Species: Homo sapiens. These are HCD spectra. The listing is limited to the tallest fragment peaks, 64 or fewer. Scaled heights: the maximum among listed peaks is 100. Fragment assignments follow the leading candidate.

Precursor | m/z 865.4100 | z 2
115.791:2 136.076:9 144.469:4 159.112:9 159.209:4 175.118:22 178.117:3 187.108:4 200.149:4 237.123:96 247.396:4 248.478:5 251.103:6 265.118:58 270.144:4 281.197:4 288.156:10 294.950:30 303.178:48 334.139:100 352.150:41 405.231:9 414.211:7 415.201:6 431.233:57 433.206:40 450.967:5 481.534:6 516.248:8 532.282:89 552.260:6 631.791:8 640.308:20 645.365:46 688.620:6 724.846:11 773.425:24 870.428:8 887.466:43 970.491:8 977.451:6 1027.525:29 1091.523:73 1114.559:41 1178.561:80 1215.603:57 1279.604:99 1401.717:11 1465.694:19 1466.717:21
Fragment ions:
175.12 → y1 +R
303.18 → y2 +Q
431.23 → y3 +Q
532.28 → y4 +T
645.37 → y5 +L
773.43 → y6 +Q
887.47 → y7 +N
1091.52 → y9 +GM[Oxidation]
1178.56 → y10 +S
1279.60 → y11 +T
640.31 → y11 2+
1465.69 → y13 +SV
265.12 → b2 +TY
352.15 → b3 +S
552.26 → b5 +VT
414.21 → y3-NH3
1027.53 → y9-CH4SO
1114.56 → y10-CH4SO
1215.60 → y11-CH4SO
631.79 → y11-NH3 2+
724.85 → y13-NH3 2+
334.14 → b3-H2O
433.21 → b4-H2O
237.12 → a2
159.11 → int. SV-CO
187.11 → int. SV
251.10 → int. YS
270.14 → int. SVT-H2O
288.16 → int. SVT
136.08 → Imm-Y
Candidates:
1. TYSVTSGM[Oxidation]NQLTQQR, 0.99
Mods: oxidation on M8; Monoisotopic mass: 1728.8101 Da; Precursor error: -2.7 ppm; Bonds covered: 12 of 14; Residues whose order the peaks leave open: T1-Y2, G7-M8